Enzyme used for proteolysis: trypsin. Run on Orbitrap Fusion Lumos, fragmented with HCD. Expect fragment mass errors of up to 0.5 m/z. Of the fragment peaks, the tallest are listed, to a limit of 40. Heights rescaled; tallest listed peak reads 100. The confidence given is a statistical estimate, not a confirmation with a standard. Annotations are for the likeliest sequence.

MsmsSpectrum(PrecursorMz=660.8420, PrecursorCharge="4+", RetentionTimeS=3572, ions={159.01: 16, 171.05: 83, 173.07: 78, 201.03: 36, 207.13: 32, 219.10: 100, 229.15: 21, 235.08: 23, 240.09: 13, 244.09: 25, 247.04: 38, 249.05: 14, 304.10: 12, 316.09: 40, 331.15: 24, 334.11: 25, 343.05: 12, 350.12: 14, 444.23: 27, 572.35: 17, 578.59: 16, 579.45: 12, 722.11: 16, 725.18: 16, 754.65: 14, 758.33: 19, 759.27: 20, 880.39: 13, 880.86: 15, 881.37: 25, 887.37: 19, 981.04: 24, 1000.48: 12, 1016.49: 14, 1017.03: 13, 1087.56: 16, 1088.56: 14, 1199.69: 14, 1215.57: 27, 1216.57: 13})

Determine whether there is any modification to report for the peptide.
No, none to report.

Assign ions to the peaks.
244.09 [y2]; 331.15 [y3]; 444.23 [y4]; 572.35 [y5]; 758.33 [y7]; 887.37 [y8]; 1000.48 [y9]; 1087.56 [y10]; 1215.57 [y11]; 722.11 [y13 2+]; 880.86 [y16 2+]; 1016.49 [y19 2+]; 247.04 [b2]; 334.11 [b3]; 881.37 [b8]; 316.09 [b3-H2O]; 219.10 [a2]; 1216.57 [y11 M+1]

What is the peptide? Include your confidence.
DMSLYASLTSEKVQSLEGEKLSPK
Est. probability: 99%
Alternative assignments: none close

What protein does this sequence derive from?
Microtubule-associated protein 1B (MAP1B, P46821), residues 1758 to 1781.

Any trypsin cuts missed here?
It contains 2, located after K12 and K20.

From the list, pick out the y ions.
y2, y3, y4, y5, y7, y8, y9, y10, y11, y13, y16 and y19.

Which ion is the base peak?
mz=219.10; ion=a2; description=the first 2 residues (DM), charge 1+, minus CO